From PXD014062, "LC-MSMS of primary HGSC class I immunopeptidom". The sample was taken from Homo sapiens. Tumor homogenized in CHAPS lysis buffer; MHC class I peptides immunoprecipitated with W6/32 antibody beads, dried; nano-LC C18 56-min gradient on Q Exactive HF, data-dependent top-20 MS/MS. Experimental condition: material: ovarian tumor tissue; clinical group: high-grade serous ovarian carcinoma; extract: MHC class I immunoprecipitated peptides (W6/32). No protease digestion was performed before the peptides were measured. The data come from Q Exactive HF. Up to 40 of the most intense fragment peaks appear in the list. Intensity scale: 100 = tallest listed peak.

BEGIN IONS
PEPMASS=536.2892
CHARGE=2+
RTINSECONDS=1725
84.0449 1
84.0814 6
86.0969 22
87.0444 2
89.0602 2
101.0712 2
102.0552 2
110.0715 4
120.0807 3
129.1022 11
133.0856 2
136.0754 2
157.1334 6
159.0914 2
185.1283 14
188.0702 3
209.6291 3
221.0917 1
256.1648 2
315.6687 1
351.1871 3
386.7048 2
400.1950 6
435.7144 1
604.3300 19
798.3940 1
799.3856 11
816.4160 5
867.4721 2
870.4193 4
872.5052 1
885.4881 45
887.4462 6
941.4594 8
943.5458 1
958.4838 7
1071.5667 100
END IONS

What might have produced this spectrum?
* IAAPDSRRW (almost certain)

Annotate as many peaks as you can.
{"604.3300": "y4", "816.4160": "y6", "887.4462": "y7", "958.4838": "y8", "185.1283": "b2", "256.1648": "b3", "867.4721": "b8", "798.3940": "y6-H2O", "799.3856": "y6-NH3", "400.1950": "y6-NH3 2+", "870.4193": "y7-NH3", "435.7144": "y7-NH3 2+", "941.4594": "y8-NH3", "157.1334": "a2", "1071.5667": "precursor", "86.0969": "immonium L/I", "159.0914": "immonium W"}